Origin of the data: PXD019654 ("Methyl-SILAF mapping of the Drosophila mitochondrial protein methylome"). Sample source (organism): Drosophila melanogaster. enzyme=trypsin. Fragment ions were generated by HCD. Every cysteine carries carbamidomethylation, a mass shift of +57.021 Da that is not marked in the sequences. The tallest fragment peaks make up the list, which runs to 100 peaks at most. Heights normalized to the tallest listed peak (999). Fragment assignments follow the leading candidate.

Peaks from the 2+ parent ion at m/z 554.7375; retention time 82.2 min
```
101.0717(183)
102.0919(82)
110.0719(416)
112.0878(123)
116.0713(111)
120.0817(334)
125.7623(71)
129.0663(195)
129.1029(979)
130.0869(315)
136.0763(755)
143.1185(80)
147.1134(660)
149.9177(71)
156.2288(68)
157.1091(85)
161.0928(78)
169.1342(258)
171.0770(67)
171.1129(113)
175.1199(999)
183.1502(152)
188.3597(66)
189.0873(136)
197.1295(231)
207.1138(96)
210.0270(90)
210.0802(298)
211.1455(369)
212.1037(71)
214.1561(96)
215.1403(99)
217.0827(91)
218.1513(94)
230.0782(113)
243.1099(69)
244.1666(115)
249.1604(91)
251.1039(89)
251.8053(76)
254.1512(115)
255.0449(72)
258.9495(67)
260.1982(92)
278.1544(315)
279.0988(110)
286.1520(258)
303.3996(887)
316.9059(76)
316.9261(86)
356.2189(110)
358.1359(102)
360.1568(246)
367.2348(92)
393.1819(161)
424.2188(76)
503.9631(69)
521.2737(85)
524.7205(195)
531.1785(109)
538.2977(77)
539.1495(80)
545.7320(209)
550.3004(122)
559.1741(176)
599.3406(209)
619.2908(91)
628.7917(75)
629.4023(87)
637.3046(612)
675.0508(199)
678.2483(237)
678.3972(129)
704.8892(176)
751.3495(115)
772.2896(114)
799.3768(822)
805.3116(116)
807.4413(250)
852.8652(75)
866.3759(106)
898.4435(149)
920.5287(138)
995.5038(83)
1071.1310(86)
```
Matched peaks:
147.1134 y1 +K
278.1544 y2 +M
393.1819 y3 +D
637.3046 y5 +PF
751.3495 y6 +N
866.3759 y7 +D
129.0663 b2 +AG
243.1099 b3 +N
358.1359 b4 +D
129.1029 y1-H2O
130.0869 y1-NH3
619.2908 y5-H2O
101.0717 a2
545.7320 prec-H2O++
360.1568 internal-PFD
120.0817 immonium F
Best candidate: AGNDNPFDMK (highly likely)
Formula: C46H69N13O17S; Theoretical neutral mass: 1107.4655 Da; Precursor error: -4.6 ppm; Cleavages seen: 7 of 9; Taxon: Drosophila melanogaster; Observed mass: 1107.460 Da; Specificity: one end was not made by the enzyme